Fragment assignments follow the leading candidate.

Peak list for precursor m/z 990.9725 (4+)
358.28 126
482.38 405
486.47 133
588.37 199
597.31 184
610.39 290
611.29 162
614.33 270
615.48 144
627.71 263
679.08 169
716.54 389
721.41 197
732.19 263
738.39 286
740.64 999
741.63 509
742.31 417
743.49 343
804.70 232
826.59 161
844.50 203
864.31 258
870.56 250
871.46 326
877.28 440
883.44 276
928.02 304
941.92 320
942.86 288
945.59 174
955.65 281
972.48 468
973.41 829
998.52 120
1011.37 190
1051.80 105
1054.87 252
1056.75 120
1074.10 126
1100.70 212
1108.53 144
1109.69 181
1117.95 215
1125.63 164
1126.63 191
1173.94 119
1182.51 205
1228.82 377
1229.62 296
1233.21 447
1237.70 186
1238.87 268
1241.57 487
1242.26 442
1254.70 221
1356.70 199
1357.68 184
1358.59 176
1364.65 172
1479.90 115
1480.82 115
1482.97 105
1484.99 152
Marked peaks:
358.28,y(3) +NPK
614.33,y(5) +QQ
742.31,y(6) +Q
870.56,y(7) +Q
998.52,y(8) +Q
1126.63,y(9) +Q
1254.70,y(10) +Q
740.64,y(12)++ +PQ
1117.95,y(18)++
1238.87,y(20)++ +NQ
588.37,b(5)
844.50,b(7) +QQ
972.48,b(8) +Q
1056.75,b(17)++
1241.57,b(20)++ +NQQ
597.31,y(5)-NH3
1108.53,y(9)-H2O
1364.65,y(11)-H2O
615.48,y(5) isotope
Suggested sequence: FQALQQQQQQ(deam)QQNQQQQNQQPQQQQQQQQNPK 0.15; FQALQQQQQQQQNQQQQN(deam)QQPQQQQQQQQNPK 0.10; FQALQQQQQQQQNQQQQ(deam)NQQPQQQQQQQQNPK 0.10; FQALQQQQQQQQNQQQ(deam)QNQQPQQQQQQQQNPK 0.10; something unlisted 0.55

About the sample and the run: This one is from Saccharomyces cerevisiae. The sample: material: Snf2-GFP affinity purification; extract: GFP nanobody pull-down, in-gel trypsin digest. Peptides were produced with trypsin as the protease. Instrument of acquisition: Orbitrap Fusion. Fragment m/z values are accurate only to about 0.5.